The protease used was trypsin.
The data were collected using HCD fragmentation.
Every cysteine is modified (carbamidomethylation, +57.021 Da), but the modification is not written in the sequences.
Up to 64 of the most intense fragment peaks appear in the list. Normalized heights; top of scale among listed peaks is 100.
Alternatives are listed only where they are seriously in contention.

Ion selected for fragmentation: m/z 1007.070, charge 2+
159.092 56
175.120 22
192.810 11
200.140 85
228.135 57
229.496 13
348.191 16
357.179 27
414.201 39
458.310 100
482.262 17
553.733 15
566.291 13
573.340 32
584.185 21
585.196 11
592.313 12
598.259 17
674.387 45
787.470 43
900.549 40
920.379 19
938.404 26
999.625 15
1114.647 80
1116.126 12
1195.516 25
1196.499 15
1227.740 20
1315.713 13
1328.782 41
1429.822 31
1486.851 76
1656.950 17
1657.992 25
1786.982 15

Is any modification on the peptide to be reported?
The answer is yes: deamidation on N15.

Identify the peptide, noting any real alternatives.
{"NIEGLGTTIDVILTN[+0.9840]GILR": "high"}

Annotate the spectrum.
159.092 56 ?
175.120 22 y1
192.810 11 ?
200.140 85 a2
228.135 57 b2
229.496 13 ?
348.191 16 ?
357.179 27 b3
414.201 39 b4
458.310 100 y4
482.262 17 ?
553.733 15 ?
566.291 13 b6-H2O
573.340 32 y5
584.185 21 ?
585.196 11 ?
592.313 12 ?
598.259 17 ?
674.387 45 y6
787.470 43 y7
900.549 40 y8
920.379 19 ?
938.404 26 ?
999.625 15 y9
1114.647 80 y10
1116.126 12 ?
1195.516 25 ?
1196.499 15 ?
1227.740 20 y11
1315.713 13 ?
1328.782 41 y12
1429.822 31 y13
1486.851 76 y14
1656.950 17 y16
1657.992 25 ?
1786.982 15 ?

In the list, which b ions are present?
b2, b3 and b4.

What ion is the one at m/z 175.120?
Ion: y1. m/z: 175.120. Corresponds to the last residue (R), charge 1+.

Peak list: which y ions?
y1, y4, y5, y6, y7, y8, y9, y10, y11, y12, y13, y14 and y16.

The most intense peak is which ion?
mz=458.310; ion=y4; description=the last 4 residues (GILR), charge 1+